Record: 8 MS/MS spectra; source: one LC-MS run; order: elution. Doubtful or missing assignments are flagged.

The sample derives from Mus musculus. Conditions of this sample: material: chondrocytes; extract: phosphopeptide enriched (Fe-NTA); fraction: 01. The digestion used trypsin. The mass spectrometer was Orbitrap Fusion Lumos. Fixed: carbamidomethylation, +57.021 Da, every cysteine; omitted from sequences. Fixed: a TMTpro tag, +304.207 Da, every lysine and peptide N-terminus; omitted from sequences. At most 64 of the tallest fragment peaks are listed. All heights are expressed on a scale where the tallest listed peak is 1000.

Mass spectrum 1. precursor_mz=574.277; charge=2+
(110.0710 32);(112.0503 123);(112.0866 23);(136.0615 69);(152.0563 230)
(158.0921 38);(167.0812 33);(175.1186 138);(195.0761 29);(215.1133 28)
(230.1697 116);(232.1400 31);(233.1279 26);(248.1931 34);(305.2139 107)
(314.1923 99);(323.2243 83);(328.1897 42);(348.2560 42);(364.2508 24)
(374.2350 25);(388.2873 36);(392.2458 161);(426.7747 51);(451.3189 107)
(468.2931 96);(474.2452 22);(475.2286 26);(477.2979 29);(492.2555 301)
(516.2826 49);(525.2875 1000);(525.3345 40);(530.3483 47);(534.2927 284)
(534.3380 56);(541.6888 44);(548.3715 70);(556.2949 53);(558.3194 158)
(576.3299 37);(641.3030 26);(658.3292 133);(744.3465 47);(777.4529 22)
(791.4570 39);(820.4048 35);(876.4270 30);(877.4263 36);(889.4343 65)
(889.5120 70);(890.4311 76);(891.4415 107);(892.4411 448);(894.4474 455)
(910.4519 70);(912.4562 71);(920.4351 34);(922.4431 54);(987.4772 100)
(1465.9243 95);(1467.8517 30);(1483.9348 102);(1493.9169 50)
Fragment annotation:
y1 175.1186
y2 232.1400
y4 492.2555
b1 392.2458
y1-NH3 158.0921
y2-NH3 215.1133
y4-H2O 474.2452
y4-NH3 475.2286
y6-H3PO4 658.3292
b3-H3PO4 558.3194
a1 364.2508
precursor-H3PO4(2+) 525.2875
R-NH3 immonium 112.0866
tag ion 305.2139
Possible identities:
1. SPS(+79.97)PYGR (prob. 75%)

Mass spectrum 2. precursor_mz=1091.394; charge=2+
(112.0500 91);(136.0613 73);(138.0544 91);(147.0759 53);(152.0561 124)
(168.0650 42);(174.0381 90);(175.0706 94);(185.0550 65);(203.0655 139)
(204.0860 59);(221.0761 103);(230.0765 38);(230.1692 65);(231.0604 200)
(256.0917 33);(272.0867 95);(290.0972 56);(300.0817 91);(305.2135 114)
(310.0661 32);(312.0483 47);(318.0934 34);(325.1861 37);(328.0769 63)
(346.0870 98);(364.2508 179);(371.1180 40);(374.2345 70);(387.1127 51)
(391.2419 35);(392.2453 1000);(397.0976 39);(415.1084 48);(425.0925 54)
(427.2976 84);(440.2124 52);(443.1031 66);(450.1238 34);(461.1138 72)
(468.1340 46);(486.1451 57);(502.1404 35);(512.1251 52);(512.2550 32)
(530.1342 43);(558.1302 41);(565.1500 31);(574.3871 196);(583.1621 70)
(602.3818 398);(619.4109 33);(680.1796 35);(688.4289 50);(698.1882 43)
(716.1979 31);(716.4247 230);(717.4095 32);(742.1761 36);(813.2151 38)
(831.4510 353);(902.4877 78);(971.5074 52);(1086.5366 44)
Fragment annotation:
y2 221.0761
b1 392.2453
b3 602.3818
b4 716.4247
b5 831.4510
b6 902.4877
y2-H2O 203.0655
y3-H2O 290.0972
b7-H3PO4 971.5074
b8-H3PO4 1086.5366
a1 364.2508
a3 574.3871
a4 688.4289
int(SS-CO) 147.0759
int(SS) 175.0706
int(ND) 230.0765
int(DD) 231.0604
int(DDS-H2O) 300.0817
int(DDS) 318.0934
int(PLN) 325.1861
int(DDD) 346.0870
int(PLND) 440.2124
int(DDDD) 461.1138
tag ion 305.2135
Possible identities:
1. SPLNDAS(+79.97)DDDDDDDSSD (prob. 75%)
2. SPLNDASDDDDDDDSS(+79.97)D (prob. 10%)
3. SPLNDASDDDDDDDS(+79.97)SD (prob. 5%)
Too few site-determining ions to place the modification firmly.

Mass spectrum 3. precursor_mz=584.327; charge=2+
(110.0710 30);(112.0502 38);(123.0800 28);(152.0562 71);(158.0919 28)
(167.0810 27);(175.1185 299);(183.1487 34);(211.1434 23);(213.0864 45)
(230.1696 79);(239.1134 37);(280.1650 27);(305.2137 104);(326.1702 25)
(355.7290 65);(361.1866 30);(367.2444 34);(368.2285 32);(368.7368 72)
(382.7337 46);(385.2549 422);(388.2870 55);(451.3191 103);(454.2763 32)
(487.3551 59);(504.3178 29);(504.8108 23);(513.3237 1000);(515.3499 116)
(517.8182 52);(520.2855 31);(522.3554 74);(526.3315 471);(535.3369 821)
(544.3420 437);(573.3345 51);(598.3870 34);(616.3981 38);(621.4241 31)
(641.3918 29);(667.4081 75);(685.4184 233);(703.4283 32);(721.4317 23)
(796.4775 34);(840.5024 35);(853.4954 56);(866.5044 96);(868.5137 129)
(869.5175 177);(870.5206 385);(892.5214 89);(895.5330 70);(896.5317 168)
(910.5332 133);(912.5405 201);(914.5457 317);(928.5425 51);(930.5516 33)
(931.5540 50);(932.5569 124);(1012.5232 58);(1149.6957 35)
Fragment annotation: no assignments
Possible identities: unassigned

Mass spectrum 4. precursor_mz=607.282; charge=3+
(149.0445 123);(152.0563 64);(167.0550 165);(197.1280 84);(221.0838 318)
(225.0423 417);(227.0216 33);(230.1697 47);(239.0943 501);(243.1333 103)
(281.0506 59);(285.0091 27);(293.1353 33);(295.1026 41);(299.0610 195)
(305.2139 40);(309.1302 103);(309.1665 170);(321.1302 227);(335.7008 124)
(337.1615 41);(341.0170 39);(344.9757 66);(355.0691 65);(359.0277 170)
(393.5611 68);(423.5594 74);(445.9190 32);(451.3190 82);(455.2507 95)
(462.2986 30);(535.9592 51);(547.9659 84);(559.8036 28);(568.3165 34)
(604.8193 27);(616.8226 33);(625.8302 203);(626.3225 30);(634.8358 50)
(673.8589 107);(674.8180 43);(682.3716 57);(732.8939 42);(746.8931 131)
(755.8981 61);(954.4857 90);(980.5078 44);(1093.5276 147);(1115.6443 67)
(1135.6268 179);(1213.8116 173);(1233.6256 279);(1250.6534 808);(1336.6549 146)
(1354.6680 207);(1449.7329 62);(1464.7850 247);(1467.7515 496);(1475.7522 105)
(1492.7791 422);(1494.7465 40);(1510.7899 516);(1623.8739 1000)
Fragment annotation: no assignments
Possible identities: unidentified

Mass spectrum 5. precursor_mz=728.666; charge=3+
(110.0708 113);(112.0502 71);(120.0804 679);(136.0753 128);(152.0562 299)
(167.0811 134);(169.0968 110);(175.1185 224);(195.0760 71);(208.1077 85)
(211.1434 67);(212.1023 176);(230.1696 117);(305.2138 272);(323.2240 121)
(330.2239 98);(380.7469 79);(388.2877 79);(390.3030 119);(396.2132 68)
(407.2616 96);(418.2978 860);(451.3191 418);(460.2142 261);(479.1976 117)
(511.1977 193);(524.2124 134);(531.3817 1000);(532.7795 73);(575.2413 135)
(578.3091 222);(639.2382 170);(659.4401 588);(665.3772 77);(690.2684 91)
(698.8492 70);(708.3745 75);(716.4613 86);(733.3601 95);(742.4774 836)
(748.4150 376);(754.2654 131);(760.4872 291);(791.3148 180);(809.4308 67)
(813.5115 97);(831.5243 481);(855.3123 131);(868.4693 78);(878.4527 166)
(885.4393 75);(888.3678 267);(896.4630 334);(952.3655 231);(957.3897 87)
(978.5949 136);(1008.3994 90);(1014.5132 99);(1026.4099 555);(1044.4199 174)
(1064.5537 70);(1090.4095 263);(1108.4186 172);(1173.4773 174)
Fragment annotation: no assignments
Possible identities: unidentified

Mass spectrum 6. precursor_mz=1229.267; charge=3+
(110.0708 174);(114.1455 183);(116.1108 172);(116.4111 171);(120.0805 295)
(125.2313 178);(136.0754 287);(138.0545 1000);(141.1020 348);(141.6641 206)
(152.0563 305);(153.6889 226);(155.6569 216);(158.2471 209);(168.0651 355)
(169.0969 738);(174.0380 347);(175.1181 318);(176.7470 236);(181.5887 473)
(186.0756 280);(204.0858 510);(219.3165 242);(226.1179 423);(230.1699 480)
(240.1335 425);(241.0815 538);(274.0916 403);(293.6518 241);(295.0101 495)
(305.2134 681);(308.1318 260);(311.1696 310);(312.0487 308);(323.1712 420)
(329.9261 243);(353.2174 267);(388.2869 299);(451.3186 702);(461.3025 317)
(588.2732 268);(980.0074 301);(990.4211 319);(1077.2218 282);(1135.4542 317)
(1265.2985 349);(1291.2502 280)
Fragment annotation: no assignments
Possible identities: no reliable match

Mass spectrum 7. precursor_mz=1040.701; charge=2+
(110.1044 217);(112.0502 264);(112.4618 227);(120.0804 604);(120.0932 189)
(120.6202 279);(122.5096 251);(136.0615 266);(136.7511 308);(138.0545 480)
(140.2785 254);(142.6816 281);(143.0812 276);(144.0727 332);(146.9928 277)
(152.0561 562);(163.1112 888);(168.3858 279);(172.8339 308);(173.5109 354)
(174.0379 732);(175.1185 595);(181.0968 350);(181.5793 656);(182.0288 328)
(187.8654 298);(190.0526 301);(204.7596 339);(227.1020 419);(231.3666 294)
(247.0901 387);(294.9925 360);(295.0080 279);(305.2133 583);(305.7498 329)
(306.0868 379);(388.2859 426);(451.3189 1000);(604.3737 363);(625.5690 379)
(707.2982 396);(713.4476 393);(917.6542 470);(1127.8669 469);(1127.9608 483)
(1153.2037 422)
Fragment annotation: no assignments
Possible identities: no peptide assigned

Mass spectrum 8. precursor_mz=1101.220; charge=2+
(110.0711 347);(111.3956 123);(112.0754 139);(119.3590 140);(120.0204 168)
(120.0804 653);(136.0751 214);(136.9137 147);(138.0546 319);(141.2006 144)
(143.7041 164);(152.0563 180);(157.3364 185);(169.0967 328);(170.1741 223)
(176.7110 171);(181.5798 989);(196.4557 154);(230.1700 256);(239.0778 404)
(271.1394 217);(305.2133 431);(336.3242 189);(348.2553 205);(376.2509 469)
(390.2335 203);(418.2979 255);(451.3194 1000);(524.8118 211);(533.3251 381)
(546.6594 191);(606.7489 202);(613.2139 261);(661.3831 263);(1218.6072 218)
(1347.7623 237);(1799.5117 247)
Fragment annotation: no assignments
Possible identities: no confident match